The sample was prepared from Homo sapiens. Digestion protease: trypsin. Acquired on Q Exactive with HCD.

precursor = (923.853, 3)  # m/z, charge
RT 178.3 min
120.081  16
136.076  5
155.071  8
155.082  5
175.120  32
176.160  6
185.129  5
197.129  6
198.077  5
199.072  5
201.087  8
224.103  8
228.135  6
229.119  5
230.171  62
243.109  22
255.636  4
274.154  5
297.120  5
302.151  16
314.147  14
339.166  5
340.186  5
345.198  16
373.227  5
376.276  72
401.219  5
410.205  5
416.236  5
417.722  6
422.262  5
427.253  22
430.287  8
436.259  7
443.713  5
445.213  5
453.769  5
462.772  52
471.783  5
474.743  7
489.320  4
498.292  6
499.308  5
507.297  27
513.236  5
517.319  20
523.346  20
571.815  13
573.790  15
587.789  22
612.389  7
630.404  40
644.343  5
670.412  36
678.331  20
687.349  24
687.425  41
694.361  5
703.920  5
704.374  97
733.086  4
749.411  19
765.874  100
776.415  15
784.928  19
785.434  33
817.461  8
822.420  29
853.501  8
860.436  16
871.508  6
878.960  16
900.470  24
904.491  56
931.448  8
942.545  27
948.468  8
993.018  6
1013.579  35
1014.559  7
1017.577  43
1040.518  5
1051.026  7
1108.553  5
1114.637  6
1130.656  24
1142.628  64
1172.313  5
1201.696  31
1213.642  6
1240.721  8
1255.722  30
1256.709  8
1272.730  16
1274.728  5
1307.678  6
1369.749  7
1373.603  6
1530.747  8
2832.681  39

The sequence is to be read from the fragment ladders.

The neutral mass is 2768.537 Da for the 3+ precursor at m/z 923.853.

Start at 19.018 (water plus a proton) and follow the y series from the C-terminus:
y1 175.120: +156.102 = R
y? 704.374: +529.254 = unidentified residues
y? 817.461: +113.087 = L/I
y? 904.491: +87.030 = S
y? 1017.577: +113.086 = L/I
y? 1130.656: +113.079 = L/I
y? 1201.696: +71.040 = A
y? 1272.730: +71.034 = A
The whole peptide (MH+) lies 1496.81 above the last y ion, matching unidentified residues

Start at 1.007 (a proton) and follow the b series from the N-terminus:
b2 430.287: +429.280 = a gap, perhaps L/I + S, or T + V, after taking off the terminal +229.16
b3 517.319: +87.032 = S
b4 630.404: +113.085 = L/I
b5 687.425: +57.021 = G
b7 871.508: +184.083 = a gap, perhaps P + S
b8 942.545: +71.037 = A
b9 1013.579: +71.034 = A
b10 1142.628: +129.049 = E
b11 1255.722: +113.094 = L/I
b12 1369.749: +114.027 = N

b 1369.749 plus y 1272.730 differs from the neutral mass plus two protons by 128.07 = Q

Reading, N- to C-terminus: <429.280>SLG<184.083>AAELNQAALLSL<529.254>R (unresolved stretches are given as masses). Each L may be isoleucine.

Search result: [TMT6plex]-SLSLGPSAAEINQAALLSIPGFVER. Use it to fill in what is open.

- [TMT6plex]-SL: calculated 429.279, observed 429.280
- PS: calculated 184.085, observed 184.083
- PGFVE: calculated 529.254, observed 529.254
Total: 2768.528 Da calculated, 2768.537 Da from the precursor.

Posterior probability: 99%
Labelled peaks: imm. F (120.081) | y1 (175.120) | intact tag (230.171) | PGF internal (302.151) | NQA internal (314.147) | PGFV internal (401.219) | b2 (430.287) | a3 (489.320) | b3-18 (499.308) | b3 (517.319) | b4-18 (612.389) | b4 (630.404) | y6-17 (687.349) | b5 (687.425) | y6 (704.374) | y14-17(2+) (749.411) | y7 (817.461) | b7-18 (853.501) | b7 (871.508) | y8 (904.491) | b8 (942.545) | b9 (1013.579) | y9 (1017.577) | a10 (1114.637) | y10 (1130.656) | b10 (1142.628) | y11 (1201.696) | b11 (1255.722) | y12 (1272.730) | b12 (1369.749)